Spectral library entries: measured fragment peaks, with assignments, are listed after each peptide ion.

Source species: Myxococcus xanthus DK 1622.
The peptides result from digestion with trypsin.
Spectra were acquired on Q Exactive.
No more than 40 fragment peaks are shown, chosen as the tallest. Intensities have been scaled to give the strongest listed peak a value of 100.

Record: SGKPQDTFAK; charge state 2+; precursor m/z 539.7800
<pre>
mass=129.102, height=100 y1-H2O
mass=806.405, height=26 y7
mass=84.081, height=23 immonium K-NH3
mass=186.124, height=16
mass=203.121, height=14
mass=147.113, height=13 y1
mass=155.118, height=13
mass=849.413, height=10
mass=130.086, height=9 y1-NH3
mass=231.116, height=7
mass=110.072, height=7
mass=175.119, height=7
mass=341.146, height=7 PQD internal
mass=86.097, height=7
mass=161.092, height=6
mass=116.071, height=6
mass=677.319, height=5
mass=218.150, height=5 y2
mass=778.366, height=5
mass=120.081, height=5 immonium F
mass=171.113, height=5
mass=403.705, height=5 y7++
mass=466.265, height=5 y4
mass=581.294, height=5 y5
mass=246.155, height=5
mass=143.082, height=5
mass=143.118, height=5
mass=226.118, height=5
mass=189.087, height=4
mass=258.145, height=4
mass=467.753, height=4 y8++
mass=590.286, height=4
mass=442.194, height=4 PQDT internal
mass=531.269, height=3 parent-NH3++
mass=157.097, height=3
mass=850.404, height=3
mass=101.071, height=3 immonium Q
mass=273.156, height=2 b3
mass=185.092, height=2
mass=84.045, height=2 immonium Q-NH3
</pre>
Match confidence: near certain

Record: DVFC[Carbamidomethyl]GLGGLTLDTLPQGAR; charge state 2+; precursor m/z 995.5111
<pre>
mass=528.289, height=100 y5
mass=1298.707, height=96 y13
mass=1071.579, height=63 y10
mass=1241.684, height=37 y12
mass=1468.813, height=35 y15
mass=742.421, height=35 y7
mass=857.448, height=34 y8
mass=970.532, height=29 y9
mass=215.103, height=20 b2
mass=1184.663, height=20 y11
mass=1411.789, height=17 y14
mass=175.119, height=16 y1
mass=244.093, height=16
mass=187.107, height=15 a2
mass=1320.657, height=15
mass=1391.702, height=14
mass=641.379, height=14 y6
mass=365.128, height=13 FC[Carbamidomethyl]G internal
mass=362.172, height=12 b3
mass=842.477, height=12
mass=1134.576, height=12
mass=165.102, height=11
mass=579.223, height=11 b5
mass=274.119, height=11
mass=511.261, height=10 y5-NH3
mass=308.107, height=10 FC[Carbamidomethyl] internal
mass=1628.852, height=10 y16
mass=303.178, height=9 y3
mass=331.144, height=9 C[Carbamidomethyl]GL internal
mass=1005.539, height=9
mass=416.264, height=7
mass=806.354, height=6 b8
mass=218.059, height=6 C[Carbamidomethyl]G internal
mass=664.311, height=6 a6
mass=788.350, height=6
mass=692.308, height=6 b6
mass=446.169, height=6
mass=341.146, height=6
mass=492.196, height=6
mass=450.218, height=6
</pre>
Match confidence: near certain

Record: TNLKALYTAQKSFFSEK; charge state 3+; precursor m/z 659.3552
<pre>
mass=216.098, height=100 b2
mass=744.356, height=52 y6
mass=136.076, height=33 immonium Y
mass=872.454, height=32 y7
mass=824.440, height=27 y14++
mass=147.113, height=26 y1
mass=363.187, height=24 y3
mass=760.394, height=23 y13++
mass=1071.545, height=20 y9
mass=240.134, height=17
mass=657.324, height=17 y5
mass=1172.588, height=16 y10
mass=510.252, height=16 y4
mass=880.983, height=14 y15++
mass=329.182, height=13 b3
mass=983.484, height=13 y8-NH3
mass=258.144, height=12 y2-H2O
mass=492.246, height=12 y4-H2O
mass=641.400, height=12 b6
mass=528.316, height=12 b5
mass=242.187, height=12 LK internal
mass=804.459, height=11 b7
mass=1335.656, height=11 y11
mass=668.336, height=10 y11++
mass=276.156, height=10 y2
mass=653.681, height=9 parent-NH3+++
mass=560.219, height=9
mass=188.104, height=9 a2
mass=1000.518, height=9 y8
mass=905.481, height=9
mass=724.875, height=8 y12++
mass=301.154, height=8
mass=256.154, height=8
mass=228.134, height=8 NL internal
mass=172.072, height=8
mass=313.224, height=8 LKA internal
mass=157.133, height=8 AL-CO internal
mass=199.072, height=8 b2-NH3
mass=185.129, height=7 AL internal
mass=516.225, height=7
</pre>
Match confidence: near certain

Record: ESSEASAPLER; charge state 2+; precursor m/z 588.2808
<pre>
mass=672.367, height=100 y6
mass=743.403, height=81 y7
mass=514.299, height=73 y4
mass=199.071, height=45 b2-H2O
mass=217.082, height=44 b2
mass=102.055, height=38 a1
mass=175.119, height=37 y1
mass=585.335, height=36 y5
mass=110.072, height=27
mass=189.087, height=25 a2
mass=959.479, height=25 y9
mass=648.294, height=24
mass=171.076, height=20
mass=277.119, height=20
mass=872.447, height=19 y8
mass=286.103, height=18 b3-H2O
mass=120.081, height=16
mass=288.119, height=16 SEA internal
mass=785.347, height=15
mass=86.097, height=14 immonium L/I
mass=270.109, height=14 SEA-H2O internal
mass=393.182, height=13
mass=379.123, height=13
mass=415.146, height=12 b4-H2O
mass=249.124, height=12
mass=304.162, height=11 y2
mass=84.045, height=11 immonium E-H2O
mass=497.272, height=11 y4-NH3
mass=397.136, height=10
mass=268.093, height=10
mass=240.098, height=9
mass=181.061, height=9
mass=375.151, height=5 SSEA internal
mass=304.113, height=5 b3
mass=126.055, height=5
mass=854.424, height=5
mass=201.087, height=4 EA internal
mass=450.165, height=4
mass=97.217, height=4
mass=384.175, height=4
</pre>
Match confidence: near certain

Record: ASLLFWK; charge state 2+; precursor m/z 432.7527
<pre>
mass=86.097, height=100 immonium L/I
mass=333.192, height=27 y2
mass=131.082, height=25 a2
mass=593.345, height=19 y4
mass=480.261, height=19 y3
mass=159.077, height=15 b2
mass=72.082, height=15
mass=159.092, height=14 immonium W
mass=147.113, height=14 y1
mass=120.081, height=14 immonium F
mass=66.440, height=14
mass=254.149, height=12 b3-H2O
mass=173.128, height=11 SL-CO internal
mass=706.431, height=11 y5
mass=84.081, height=10 immonium K-NH3
mass=129.103, height=10 y1-H2O
mass=70.066, height=9
mass=66.443, height=9
mass=113.071, height=9
mass=83.061, height=8
mass=793.463, height=7 y6
mass=60.045, height=7 immonium S
mass=110.072, height=6
mass=199.180, height=6 LL-CO internal
mass=334.155, height=6 FW internal
mass=136.076, height=6
mass=130.086, height=6 y1-NH3
mass=198.149, height=6
mass=84.045, height=6
mass=227.176, height=5 LL internal
mass=66.434, height=5
mass=306.161, height=5 FW-CO internal
mass=201.124, height=5 SL internal
mass=175.119, height=5
mass=233.164, height=4 LF-CO internal
mass=175.087, height=4
mass=314.207, height=4 SLL internal
mass=272.160, height=4 b3
mass=261.159, height=3 LF internal
mass=374.247, height=3 LLF internal
</pre>
Match confidence: near certain

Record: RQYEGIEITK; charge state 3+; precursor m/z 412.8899
<pre>
mass=86.097, height=100 immonium L/I
mass=170.060, height=69
mass=136.076, height=67 immonium Y
mass=102.055, height=60 immonium E
mass=183.149, height=59
mass=147.113, height=56 y1
mass=248.160, height=54 y2
mass=634.294, height=51 b5
mass=132.076, height=50
mass=448.230, height=50 b3
mass=159.092, height=50
mass=285.167, height=46 b2
mass=129.102, height=44 y1-H2O
mass=392.708, height=42
mass=637.330, height=35
mass=490.287, height=34 y4
mass=784.410, height=33
mass=130.086, height=29 y1-NH3
mass=660.393, height=28 y6
mass=420.235, height=28 a3
mass=403.695, height=23
mass=87.056, height=21
mass=110.072, height=20
mass=143.118, height=20 GI-CO internal
mass=226.082, height=19
mass=130.050, height=17
mass=211.144, height=17
mass=361.245, height=17 y3
mass=472.276, height=17 y4-H2O
mass=215.139, height=17 IT internal
mass=120.081, height=16
mass=577.271, height=15 b4
mass=115.050, height=15
mass=540.288, height=15
mass=294.181, height=14
mass=171.113, height=14 GI internal
mass=209.056, height=14
mass=300.154, height=13 EGI internal
mass=403.234, height=11
mass=130.065, height=10
</pre>
Match confidence: near certain